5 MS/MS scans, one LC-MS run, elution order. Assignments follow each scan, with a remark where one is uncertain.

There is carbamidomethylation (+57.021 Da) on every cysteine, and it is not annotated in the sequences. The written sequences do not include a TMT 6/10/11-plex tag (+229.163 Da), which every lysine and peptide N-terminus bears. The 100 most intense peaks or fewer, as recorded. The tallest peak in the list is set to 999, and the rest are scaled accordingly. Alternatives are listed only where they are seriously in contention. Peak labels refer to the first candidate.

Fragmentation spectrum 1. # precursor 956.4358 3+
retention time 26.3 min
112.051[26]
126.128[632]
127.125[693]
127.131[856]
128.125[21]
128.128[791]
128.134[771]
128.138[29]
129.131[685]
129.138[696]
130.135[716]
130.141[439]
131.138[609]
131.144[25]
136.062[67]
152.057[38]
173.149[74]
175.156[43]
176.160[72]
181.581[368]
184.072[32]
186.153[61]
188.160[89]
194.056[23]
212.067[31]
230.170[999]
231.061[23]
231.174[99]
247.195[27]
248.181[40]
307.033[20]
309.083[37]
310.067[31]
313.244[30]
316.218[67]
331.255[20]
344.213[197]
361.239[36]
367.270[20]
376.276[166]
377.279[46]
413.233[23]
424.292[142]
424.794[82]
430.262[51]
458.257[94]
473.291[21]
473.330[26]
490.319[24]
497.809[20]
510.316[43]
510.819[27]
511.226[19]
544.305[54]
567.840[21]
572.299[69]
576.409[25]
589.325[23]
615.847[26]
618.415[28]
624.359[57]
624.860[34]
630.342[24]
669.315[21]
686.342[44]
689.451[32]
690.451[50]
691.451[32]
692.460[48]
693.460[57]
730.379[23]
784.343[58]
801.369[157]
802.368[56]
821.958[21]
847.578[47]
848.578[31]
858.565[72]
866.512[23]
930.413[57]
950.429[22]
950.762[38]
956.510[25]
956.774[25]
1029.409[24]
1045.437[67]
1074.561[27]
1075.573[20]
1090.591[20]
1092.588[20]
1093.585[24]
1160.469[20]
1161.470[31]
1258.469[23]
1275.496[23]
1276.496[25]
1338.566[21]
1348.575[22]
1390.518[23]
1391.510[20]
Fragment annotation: 126.128 -> reporter | 127.125 -> reporter | 127.131 -> reporter | 128.125 -> reporter | 128.128 -> reporter | 128.134 -> reporter | 128.138 -> reporter | 129.131 -> reporter | 129.138 -> reporter | 130.135 -> reporter | 130.141 -> reporter | 131.138 -> reporter | 131.144 -> reporter | 230.170 -> intact tag | 231.174 -> intact tag+i | 316.218 -> a1 | 344.213 -> b1 | 367.270 -> y2^2 | 376.276 -> y1 | 377.279 -> y1+i | 424.292 -> y3^2 | 424.794 -> y3^2+i | 430.262 -> a2 | 458.257 -> b2 | 473.291 -> y4-17^2 | 510.316 -> y5^2 | 510.819 -> y5^2+i | 544.305 -> a3 | 572.299 -> b3 | 615.847 -> y7-17^2 | 624.359 -> y7^2 | 624.860 -> y7^2+i | 669.315 -> b4-17 | 686.342 -> b4 | 730.379 -> y9-17^2 | 784.343 -> b5-17 | 801.369 -> b5 | 802.368 -> b5+i | 847.578 -> y3 | 848.578 -> y3+i | 930.413 -> b6 | 950.429 -> precursor-17^3 | 950.762 -> precursor-17^3+i | 1045.437 -> b7 | 1160.469 -> b8 | 1161.470 -> b8+i | 1258.469 -> b9-17 | 1275.496 -> b9 | 1276.496 -> b9+i | 1390.518 -> b10 | 1391.510 -> b10+i
Assignment: NNNNDEDDDDNDNNGDNKK isolated at M+1
Conf.: 0.98

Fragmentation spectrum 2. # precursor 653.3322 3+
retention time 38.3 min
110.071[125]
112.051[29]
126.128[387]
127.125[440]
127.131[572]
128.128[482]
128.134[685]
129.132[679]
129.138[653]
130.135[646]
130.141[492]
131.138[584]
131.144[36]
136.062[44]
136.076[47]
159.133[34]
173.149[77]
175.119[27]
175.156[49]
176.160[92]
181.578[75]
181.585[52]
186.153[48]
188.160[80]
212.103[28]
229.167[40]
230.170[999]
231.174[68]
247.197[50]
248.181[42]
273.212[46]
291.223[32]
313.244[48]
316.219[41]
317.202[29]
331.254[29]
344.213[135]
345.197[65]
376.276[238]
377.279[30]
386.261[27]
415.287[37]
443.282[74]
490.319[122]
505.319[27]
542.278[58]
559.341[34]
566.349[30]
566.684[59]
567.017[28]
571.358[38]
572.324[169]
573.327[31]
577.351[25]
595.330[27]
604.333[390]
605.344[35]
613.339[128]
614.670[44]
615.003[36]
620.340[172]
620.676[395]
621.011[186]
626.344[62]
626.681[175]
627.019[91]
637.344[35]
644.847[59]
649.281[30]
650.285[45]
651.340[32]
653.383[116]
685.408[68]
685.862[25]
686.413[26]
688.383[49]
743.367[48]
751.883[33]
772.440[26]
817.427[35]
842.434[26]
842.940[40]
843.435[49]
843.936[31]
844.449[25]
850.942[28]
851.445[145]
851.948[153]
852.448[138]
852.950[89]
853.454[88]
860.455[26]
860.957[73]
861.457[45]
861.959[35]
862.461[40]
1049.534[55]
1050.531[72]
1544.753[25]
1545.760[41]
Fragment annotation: 126.128 -> reporter | 127.125 -> reporter | 127.131 -> reporter | 128.128 -> reporter | 128.134 -> reporter | 129.132 -> reporter | 129.138 -> reporter | 130.135 -> reporter | 130.141 -> reporter | 131.138 -> reporter | 131.144 -> reporter | 230.170 -> intact tag | 231.174 -> intact tag+i | 316.219 -> a1 | 344.213 -> b1 | 376.276 -> y1 | 377.279 -> y1+i | 415.287 -> a2 | 443.282 -> b2 | 490.319 -> y2 | 559.341 -> y3-18 | 572.324 -> b3 | 573.327 -> b3+i | 577.351 -> y3 | 620.340 -> precursor-98^3 | 620.676 -> precursor-98^3+i | 621.011 -> precursor-98^3+2i | 685.408 -> b4 | 686.413 -> b4+i | 688.383 -> y4-18 | 817.427 -> y5-18
Assignment: NVELS[Phospho]NREESNK isolated at M+1
Conf.: 0.60
Also possible: NVELSNREES[Phospho]NK isolated at M+1 (0.35)
The peaks do not settle the modification site.

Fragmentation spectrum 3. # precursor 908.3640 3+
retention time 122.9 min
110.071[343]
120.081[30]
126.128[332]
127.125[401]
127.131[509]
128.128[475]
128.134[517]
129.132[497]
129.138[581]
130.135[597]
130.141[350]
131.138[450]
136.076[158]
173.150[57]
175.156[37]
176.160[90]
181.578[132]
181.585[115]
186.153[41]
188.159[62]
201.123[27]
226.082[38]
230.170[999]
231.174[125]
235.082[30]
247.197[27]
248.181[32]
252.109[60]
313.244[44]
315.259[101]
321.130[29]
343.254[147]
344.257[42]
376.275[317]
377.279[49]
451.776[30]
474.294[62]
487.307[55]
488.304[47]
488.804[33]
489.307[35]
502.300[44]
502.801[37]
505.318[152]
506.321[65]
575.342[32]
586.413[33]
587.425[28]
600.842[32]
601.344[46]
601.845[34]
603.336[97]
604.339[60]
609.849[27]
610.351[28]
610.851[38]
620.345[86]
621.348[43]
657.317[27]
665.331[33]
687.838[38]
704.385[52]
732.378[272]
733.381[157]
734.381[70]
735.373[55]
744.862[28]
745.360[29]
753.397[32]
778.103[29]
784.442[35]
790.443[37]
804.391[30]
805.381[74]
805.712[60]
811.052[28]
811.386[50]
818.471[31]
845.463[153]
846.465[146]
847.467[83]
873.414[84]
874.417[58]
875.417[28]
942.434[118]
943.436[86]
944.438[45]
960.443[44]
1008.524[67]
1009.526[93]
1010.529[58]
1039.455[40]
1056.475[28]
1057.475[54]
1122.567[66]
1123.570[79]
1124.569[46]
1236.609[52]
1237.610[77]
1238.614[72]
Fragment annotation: 110.071 -> H immonium | 126.128 -> reporter | 127.125 -> reporter | 127.131 -> reporter | 128.128 -> reporter | 128.134 -> reporter | 129.132 -> reporter | 129.138 -> reporter | 130.135 -> reporter | 130.141 -> reporter | 131.138 -> reporter | 136.076 -> Y immonium | 230.170 -> intact tag | 231.174 -> intact tag+i | 315.259 -> a1 | 343.254 -> b1 | 344.257 -> b1+i | 376.275 -> y1 | 377.279 -> y1+i | 474.294 -> b2 | 487.307 -> y2-18 | 505.318 -> y2 | 506.321 -> y2+i | 575.342 -> a3 | 603.336 -> b3 | 604.339 -> b3+i | 620.345 -> y3 | 621.348 -> y3+i | 704.385 -> a4 | 732.378 -> b4 | 733.381 -> b4+i | 734.381 -> b4+2i | 735.373 -> y4 | 804.391 -> y5-98 | 845.463 -> b5 | 846.465 -> b5+i | 847.467 -> b5+2i | 1008.524 -> b6 | 1122.567 -> b7 | 1123.570 -> b7+i | 1124.569 -> b7+2i | 1236.609 -> b8 | 1237.610 -> b8+i | 1238.614 -> b8+2i
Assignment: IMEEIYNNHNS[Phospho]S[Phospho]S[Phospho]DDEK
Conf.: 0.90

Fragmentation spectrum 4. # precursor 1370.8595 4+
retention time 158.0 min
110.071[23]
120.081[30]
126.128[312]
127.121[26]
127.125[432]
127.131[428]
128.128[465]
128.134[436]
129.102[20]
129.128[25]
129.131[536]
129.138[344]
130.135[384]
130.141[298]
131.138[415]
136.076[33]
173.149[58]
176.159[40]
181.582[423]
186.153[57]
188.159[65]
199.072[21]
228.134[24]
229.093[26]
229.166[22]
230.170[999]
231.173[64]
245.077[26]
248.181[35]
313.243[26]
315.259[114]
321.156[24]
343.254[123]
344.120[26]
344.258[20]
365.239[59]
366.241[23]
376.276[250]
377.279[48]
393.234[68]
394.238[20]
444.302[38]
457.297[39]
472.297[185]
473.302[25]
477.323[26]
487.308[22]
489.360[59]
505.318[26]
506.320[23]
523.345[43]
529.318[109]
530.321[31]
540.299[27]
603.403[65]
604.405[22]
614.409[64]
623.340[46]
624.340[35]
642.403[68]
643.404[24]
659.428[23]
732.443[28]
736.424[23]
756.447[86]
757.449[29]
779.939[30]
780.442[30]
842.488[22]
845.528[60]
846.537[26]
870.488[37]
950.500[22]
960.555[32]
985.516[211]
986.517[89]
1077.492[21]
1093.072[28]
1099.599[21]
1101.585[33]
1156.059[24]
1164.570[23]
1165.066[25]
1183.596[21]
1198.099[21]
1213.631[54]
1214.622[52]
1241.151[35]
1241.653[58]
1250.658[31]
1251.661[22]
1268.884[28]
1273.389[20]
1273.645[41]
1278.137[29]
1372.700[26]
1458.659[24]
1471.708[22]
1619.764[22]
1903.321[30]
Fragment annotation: 120.081 -> F immonium | 126.128 -> reporter | 127.121 -> reporter | 127.125 -> reporter | 127.131 -> reporter | 128.128 -> reporter | 128.134 -> reporter | 129.128 -> reporter | 129.131 -> reporter | 129.138 -> reporter | 130.135 -> reporter | 130.141 -> reporter | 131.138 -> reporter | 136.076 -> Y immonium | 230.170 -> intact tag | 231.173 -> intact tag+i | 315.259 -> a1 | 343.254 -> b1 | 344.120 -> internal NND | 344.258 -> b1+i | 376.276 -> y1 | 377.279 -> y1+i | 444.302 -> a2 | 472.297 -> b2 | 473.302 -> b2+i | 489.360 -> y2 | 529.318 -> b3 | 530.321 -> b3+i | 603.403 -> y3 | 604.405 -> y3+i | 614.409 -> a4 | 642.403 -> b4 | 643.404 -> b4+i | 732.443 -> y4 | 756.447 -> b5 | 757.449 -> b5+i | 779.939 -> y11^2 | 780.442 -> y11^2+i | 842.488 -> a6 | 845.528 -> y5 | 846.537 -> y5+i | 870.488 -> b6 | 960.555 -> y6 | 985.516 -> b7 | 986.517 -> b7+i | 1164.570 -> b17-98^2 | 1165.066 -> b17-98^2+i | 1213.631 -> b9 | 1471.708 -> b11
Assignment: LEGLNNDIDEEGS[Phospho]EKEDTYVT[Phospho]DS[Phospho]S[Phospho]INFETLNNRDLENLK
Conf.: 0.15
Also possible: LEGLNNDIDEEGS[Phospho]EKEDT[Phospho]YVTDS[Phospho]S[Phospho]INFETLNNRDLENLK (0.10); LEGLNNDIDEEGS[Phospho]EKEDTY[Phospho]VTDS[Phospho]S[Phospho]INFETLNNRDLENLK (0.10); LEGLNNDIDEEGS[Phospho]EKEDT[Phospho]YVT[Phospho]DSS[Phospho]INFETLNNRDLENLK (0.10)
The peaks do not settle the modification site.

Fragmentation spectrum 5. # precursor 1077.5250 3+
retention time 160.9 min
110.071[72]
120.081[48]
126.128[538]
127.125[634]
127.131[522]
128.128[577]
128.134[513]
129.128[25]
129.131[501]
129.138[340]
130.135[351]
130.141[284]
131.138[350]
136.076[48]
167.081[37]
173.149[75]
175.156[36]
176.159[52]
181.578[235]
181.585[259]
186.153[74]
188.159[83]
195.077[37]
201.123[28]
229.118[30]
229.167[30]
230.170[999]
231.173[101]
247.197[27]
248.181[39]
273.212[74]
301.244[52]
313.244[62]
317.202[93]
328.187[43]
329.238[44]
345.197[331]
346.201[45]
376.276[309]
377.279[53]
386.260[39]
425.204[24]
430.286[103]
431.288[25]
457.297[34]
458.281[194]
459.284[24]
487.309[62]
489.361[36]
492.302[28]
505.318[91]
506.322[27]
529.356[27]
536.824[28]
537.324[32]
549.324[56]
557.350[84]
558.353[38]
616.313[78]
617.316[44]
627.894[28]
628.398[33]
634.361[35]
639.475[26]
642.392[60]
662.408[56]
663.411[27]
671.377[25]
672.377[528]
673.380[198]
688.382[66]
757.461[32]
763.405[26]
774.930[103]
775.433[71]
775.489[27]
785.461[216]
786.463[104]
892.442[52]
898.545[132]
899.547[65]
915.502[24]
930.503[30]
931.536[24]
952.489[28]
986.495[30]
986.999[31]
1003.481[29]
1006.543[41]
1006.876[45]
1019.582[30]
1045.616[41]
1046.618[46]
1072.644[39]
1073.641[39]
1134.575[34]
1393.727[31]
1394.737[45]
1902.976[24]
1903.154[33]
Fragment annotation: 120.081 -> F immonium | 126.128 -> reporter | 127.125 -> reporter | 127.131 -> reporter | 128.128 -> reporter | 128.134 -> reporter | 129.128 -> reporter | 129.131 -> reporter | 129.138 -> reporter | 130.135 -> reporter | 130.141 -> reporter | 131.138 -> reporter | 230.170 -> intact tag | 231.173 -> intact tag+i | 317.202 -> a1 | 328.187 -> internal IVD | 345.197 -> b1 | 346.201 -> b1+i | 376.276 -> y1 | 377.279 -> y1+i | 430.286 -> a2 | 431.288 -> a2+i | 458.281 -> b2 | 459.284 -> b2+i | 487.309 -> y2-18 | 505.318 -> y2 | 506.322 -> y2+i | 529.356 -> a3 | 557.350 -> b3 | 558.353 -> b3+i | 634.361 -> y3 | 672.377 -> b4 | 673.380 -> b4+i | 757.461 -> a5 | 763.405 -> y4 | 774.930 -> y9^2 | 775.433 -> y9^2+i | 785.461 -> b5 | 786.463 -> b5+i | 892.442 -> y5 | 898.545 -> b6 | 899.547 -> b6+i | 1003.481 -> y6-18 | 1045.616 -> b7 | 1046.618 -> b7+i | 1134.575 -> y7
Assignment: DIVDLIFS[Phospho]S[Phospho]STN[Deamidated]GKIEEEEEK
Conf.: 0.80

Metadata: Sample origin: Plasmodium falciparum 3D7. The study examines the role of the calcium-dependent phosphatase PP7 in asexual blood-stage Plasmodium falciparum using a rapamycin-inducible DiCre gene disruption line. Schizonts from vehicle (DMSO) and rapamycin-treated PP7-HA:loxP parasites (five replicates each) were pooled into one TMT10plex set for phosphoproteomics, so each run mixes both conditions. The enzyme used for digestion was trypsin. The instrument was Orbitrap Eclipse, and the fragmentation method was HCD.